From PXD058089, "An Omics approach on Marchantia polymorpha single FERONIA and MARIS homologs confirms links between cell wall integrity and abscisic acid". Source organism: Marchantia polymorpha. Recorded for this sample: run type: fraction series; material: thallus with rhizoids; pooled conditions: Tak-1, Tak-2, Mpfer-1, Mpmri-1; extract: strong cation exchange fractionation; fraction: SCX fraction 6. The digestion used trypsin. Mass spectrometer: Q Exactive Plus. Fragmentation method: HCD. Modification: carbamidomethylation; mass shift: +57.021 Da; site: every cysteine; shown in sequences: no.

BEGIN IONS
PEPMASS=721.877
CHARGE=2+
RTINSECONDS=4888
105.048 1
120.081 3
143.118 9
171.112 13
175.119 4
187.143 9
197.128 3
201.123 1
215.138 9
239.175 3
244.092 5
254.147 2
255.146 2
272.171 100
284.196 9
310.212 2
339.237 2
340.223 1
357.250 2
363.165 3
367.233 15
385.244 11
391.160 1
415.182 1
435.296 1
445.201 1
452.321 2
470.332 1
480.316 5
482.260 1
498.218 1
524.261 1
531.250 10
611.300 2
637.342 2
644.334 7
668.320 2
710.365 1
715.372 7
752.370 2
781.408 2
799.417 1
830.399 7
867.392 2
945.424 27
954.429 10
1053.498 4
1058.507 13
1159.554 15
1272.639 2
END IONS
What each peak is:
y1+: 175.119
y2+: 272.171
y5+: 531.250
y6+: 644.334
y7+: 715.372
y8+: 830.399
y9+: 945.424
y10+: 1058.507
y11+: 1159.554
y12+: 1272.639
b2+: 171.112
b3+: 284.196
b4+: 385.244
b8+: 799.417
y2-NH3+: 255.146
b4-H2O+: 367.233
b5-H2O+: 480.316
b7-H2O+: 710.365
b8-H2O+: 781.408
a2+: 143.118
a4+: 357.250
LT-CO internal: 187.143
LT-H2O internal: 197.128
LT internal: 215.138
IDDA internal: 415.182
Best hit: GLLTIDDALGSDPR
P(correct): 99%
Molecular formula: C61H103N17O23
Bonds covered: 10 of 13
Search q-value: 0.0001
Organism: Marchantia polymorpha
Precursor neutral mass: 1441.739 Da